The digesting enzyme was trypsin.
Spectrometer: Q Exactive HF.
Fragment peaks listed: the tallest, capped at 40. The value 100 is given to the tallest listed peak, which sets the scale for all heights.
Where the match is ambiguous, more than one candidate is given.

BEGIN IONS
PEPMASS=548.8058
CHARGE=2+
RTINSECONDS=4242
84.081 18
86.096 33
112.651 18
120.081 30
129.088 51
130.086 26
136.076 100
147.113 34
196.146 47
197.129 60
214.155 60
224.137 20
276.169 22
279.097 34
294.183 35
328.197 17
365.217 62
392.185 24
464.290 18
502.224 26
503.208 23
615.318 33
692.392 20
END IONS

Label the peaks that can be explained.
147.11 y1 +K
294.18 y2 +F
365.22 y3 +A
464.29 y4 +V
692.39 y6 +DL
130.09 y1-NH3
276.17 y2-H2O
224.14 b2-H2O
502.22 b4-H2O
503.21 b4-NH3
615.32 b5-H2O
214.16 a2
279.10 int(YD)
392.19 int(IYD)
84.08 Imm-K-NH3
86.10 Imm-L/I
120.08 Imm-F
136.08 Imm-Y

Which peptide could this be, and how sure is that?
QIYDLVAFK
Est. probability: 99%
Lower-ranked matches: none

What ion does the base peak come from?
m/z 136.076, ion Imm-Y, the immonium ion of tyrosine.